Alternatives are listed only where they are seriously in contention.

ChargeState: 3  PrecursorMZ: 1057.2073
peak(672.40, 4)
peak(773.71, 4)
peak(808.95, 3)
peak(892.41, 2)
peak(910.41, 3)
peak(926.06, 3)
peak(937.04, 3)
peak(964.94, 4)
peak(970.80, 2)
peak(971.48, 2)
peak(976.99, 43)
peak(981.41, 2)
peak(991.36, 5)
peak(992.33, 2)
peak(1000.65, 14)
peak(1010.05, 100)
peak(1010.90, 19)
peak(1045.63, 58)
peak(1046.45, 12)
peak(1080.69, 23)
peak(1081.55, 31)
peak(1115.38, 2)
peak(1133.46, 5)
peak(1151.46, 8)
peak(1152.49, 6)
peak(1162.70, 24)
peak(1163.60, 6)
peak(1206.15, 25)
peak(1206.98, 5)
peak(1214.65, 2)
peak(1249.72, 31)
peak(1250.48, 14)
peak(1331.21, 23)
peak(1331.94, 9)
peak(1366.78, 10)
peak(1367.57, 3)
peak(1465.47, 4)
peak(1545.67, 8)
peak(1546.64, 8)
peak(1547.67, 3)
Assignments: 1214.65: y12, 1545.67: y15 +PAY, 808.95: y16²⁺ +A, 926.06: y18²⁺ +YA, 1010.05: y20²⁺ +PA, 1045.63: y21²⁺ +A, 1081.55: y22²⁺ +A, 1162.70: y23²⁺ +Y, 1206.15: y24²⁺ +S, 1249.72: y25²⁺ +S, 1331.21: y26²⁺ +Y, 1366.78: y27²⁺ +A, 976.99: y29³⁺ +PV, 1000.65: y30³⁺ +A, 672.40: b7, 1080.69: b11, 1151.46: b12 +A, 991.36: b10-H2O, 1133.46: b12-H2O, 992.33: b10-H2O iso1, 1152.49: b12 iso1, 1546.64: y15 iso1
Proposed sequence: VAAPVAYSSYAAPAYAAPAYSTYAAHAPVVAK (prob. 90%)
Theoretical neutral mass: 3168.5920 Da | Mass error: +2.5 ppm | Share of listed intensity explained: 81% | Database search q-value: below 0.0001 | Precursor neutral mass: 3168.600 Da | Order not fixed by the main ion series: V1-A2, P4-V5, P13-A14, Y15-A16, P18-Y20, S21-K32

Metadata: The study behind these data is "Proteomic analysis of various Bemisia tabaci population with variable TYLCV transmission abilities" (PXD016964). Sample from Bemisia tabaci. Recorded for this sample: material: whole adult insects; medium: cotton seedlings. Protease: trypsin. Mass spectrometer: LTQ Orbitrap Velos. The fragment scans are low resolution (about ±0.5 m/z).